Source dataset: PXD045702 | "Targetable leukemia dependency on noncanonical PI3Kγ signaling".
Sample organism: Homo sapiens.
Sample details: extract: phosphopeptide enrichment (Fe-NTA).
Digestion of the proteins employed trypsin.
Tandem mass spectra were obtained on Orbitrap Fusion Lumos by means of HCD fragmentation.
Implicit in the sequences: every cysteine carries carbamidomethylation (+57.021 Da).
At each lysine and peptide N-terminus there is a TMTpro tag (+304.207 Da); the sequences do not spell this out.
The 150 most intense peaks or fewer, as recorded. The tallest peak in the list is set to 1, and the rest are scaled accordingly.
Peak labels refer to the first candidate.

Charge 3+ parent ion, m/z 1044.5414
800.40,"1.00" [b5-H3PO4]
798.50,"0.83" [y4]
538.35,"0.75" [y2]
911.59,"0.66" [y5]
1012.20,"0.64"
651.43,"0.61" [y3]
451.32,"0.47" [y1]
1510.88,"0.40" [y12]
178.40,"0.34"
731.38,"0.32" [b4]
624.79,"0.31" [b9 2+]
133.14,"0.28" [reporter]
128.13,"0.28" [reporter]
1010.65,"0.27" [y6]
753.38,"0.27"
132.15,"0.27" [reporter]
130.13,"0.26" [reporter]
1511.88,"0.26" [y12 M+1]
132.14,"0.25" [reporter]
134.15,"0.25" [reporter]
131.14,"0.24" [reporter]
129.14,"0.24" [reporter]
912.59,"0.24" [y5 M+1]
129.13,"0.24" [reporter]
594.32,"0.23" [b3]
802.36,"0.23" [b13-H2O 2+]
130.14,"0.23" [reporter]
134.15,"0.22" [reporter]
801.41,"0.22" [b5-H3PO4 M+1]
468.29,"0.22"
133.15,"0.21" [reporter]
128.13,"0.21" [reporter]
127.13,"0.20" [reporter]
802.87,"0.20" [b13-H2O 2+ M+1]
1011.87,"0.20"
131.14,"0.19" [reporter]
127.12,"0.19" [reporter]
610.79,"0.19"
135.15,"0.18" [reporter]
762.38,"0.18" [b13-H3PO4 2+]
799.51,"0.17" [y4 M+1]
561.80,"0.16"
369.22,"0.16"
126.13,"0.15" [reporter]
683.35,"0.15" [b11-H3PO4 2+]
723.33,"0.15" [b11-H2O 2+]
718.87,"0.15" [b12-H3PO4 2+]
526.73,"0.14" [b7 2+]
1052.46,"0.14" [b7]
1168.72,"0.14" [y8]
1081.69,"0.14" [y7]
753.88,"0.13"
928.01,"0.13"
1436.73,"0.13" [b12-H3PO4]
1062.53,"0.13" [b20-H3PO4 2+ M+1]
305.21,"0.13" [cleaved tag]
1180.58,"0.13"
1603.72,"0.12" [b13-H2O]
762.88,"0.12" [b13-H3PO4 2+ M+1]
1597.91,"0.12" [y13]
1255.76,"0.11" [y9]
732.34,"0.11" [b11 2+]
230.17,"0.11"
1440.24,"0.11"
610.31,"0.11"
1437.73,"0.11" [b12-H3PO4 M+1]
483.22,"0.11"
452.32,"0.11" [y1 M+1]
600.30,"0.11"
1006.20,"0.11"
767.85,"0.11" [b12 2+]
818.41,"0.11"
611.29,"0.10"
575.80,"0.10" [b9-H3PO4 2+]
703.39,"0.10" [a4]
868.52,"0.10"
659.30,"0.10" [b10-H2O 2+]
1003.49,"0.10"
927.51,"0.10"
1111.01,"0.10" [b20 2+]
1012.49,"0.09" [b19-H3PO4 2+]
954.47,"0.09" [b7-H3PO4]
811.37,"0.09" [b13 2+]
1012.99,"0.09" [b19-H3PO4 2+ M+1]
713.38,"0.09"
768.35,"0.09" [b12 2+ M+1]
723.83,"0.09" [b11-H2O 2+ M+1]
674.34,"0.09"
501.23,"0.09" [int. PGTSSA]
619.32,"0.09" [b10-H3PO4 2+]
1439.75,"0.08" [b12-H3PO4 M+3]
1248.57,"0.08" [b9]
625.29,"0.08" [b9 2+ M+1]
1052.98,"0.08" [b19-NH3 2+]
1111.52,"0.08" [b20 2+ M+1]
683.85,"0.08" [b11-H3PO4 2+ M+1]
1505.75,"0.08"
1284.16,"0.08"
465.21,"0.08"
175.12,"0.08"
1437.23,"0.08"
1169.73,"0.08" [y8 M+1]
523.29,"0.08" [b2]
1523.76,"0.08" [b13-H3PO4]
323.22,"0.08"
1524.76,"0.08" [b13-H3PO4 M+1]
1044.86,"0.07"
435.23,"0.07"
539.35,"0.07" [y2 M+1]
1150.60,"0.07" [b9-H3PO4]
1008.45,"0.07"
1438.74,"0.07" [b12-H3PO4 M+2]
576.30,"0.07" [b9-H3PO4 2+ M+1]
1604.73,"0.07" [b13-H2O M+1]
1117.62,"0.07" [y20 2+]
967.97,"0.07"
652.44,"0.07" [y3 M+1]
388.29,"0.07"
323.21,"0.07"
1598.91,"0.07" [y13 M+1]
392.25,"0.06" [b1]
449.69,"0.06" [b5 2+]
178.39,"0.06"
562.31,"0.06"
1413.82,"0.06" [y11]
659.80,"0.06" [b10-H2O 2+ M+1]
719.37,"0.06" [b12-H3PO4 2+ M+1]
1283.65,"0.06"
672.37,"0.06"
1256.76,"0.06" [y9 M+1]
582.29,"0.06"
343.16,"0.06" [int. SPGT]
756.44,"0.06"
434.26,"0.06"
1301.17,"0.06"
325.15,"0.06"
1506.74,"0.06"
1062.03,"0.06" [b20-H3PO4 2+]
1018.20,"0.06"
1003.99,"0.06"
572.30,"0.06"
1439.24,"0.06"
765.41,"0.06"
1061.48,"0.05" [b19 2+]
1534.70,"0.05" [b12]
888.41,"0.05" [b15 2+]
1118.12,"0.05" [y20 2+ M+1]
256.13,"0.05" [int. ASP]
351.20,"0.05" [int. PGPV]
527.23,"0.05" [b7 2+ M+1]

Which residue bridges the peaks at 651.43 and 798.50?
The gap comes to 147.07. The residue that fits is phenylalanine (F), residue mass 147.07.

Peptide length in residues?
25 residues long.

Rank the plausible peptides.
SMAHS[+79.9663]PGPVSQASPGTSSAVLFLSK, almost certain, 99%

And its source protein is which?
[F-actin]-monooxygenase MICAL1 (MICAL1, Q8TDZ2), residues 613 to 637.